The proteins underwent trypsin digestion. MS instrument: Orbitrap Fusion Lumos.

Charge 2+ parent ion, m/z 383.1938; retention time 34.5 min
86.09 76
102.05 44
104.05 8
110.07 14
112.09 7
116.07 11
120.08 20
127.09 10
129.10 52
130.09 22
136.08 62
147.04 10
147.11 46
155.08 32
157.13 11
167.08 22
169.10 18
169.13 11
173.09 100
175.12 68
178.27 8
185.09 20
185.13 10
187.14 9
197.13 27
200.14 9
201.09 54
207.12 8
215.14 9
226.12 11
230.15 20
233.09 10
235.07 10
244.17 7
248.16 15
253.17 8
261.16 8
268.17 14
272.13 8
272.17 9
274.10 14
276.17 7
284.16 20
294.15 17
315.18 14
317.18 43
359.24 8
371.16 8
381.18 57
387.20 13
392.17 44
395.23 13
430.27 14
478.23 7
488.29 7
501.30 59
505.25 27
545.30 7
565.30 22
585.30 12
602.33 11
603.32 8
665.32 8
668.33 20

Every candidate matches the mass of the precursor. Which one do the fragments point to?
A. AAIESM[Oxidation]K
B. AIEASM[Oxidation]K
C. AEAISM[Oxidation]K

The answer is C. Totals of matched b and y ions: 3 for A, 4 for B and 6 for C.

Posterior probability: 98%
Fragment ions: 147.11 -> y1, 294.15 -> y2, 381.18 -> y3, 565.30 -> y5, 201.09 -> b2, 272.13 -> b3, 129.10 -> y1-H2O, 130.09 -> y1-NH3, 230.15 -> y2-CH4SO, 317.18 -> y3-CH4SO, 430.27 -> y4-CH4SO, 501.30 -> y5-CH4SO, 173.09 -> a2, 86.09 -> imm L/I, 102.05 -> imm E, 104.05 -> imm M